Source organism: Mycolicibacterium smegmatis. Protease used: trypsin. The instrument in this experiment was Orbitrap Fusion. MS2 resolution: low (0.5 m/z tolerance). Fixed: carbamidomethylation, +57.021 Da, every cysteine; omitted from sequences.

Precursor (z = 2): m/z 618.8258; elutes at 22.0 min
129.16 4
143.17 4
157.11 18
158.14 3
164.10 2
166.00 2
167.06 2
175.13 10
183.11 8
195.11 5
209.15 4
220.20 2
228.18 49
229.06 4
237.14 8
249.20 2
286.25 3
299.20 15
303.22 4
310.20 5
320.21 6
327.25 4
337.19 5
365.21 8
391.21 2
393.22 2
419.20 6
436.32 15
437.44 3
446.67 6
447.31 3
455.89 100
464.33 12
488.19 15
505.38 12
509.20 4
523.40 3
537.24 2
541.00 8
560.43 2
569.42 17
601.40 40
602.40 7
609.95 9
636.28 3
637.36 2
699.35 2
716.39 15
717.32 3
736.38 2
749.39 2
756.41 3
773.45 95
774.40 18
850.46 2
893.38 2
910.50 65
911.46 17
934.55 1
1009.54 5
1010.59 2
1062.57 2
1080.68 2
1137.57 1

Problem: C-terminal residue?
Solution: Arginine (R).

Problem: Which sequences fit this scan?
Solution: VGAVHGDLGQGAR 0.99

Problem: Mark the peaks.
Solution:
a2 129.16
b2 157.11
y1 175.13
b3 228.18
y3-NH3 286.25
a4 299.20
y3 303.22
b4 327.25
a5 436.32
y9²⁺ 455.89
b5 464.33
y5 488.19
y10²⁺ 505.38
y11²⁺ 541.00
y12²⁺ 569.42
y6 601.40
y6 isotope 602.40
precursor-H2O²⁺ 609.95
b7 636.28
b7 isotope 637.36
y7-NH3 699.35
y7 716.39
y7 isotope 717.32
b8 749.39
y8-NH3 756.41
y8 773.45
y8 isotope 774.40
y9-NH3 893.38
y9 910.50
y9 isotope 911.46
b10 934.55
y10 1009.54
y10 isotope 1010.59
y11 1080.68
y12 1137.57

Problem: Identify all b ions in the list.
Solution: b2, b3, b4, b5, b7, b8 and b10.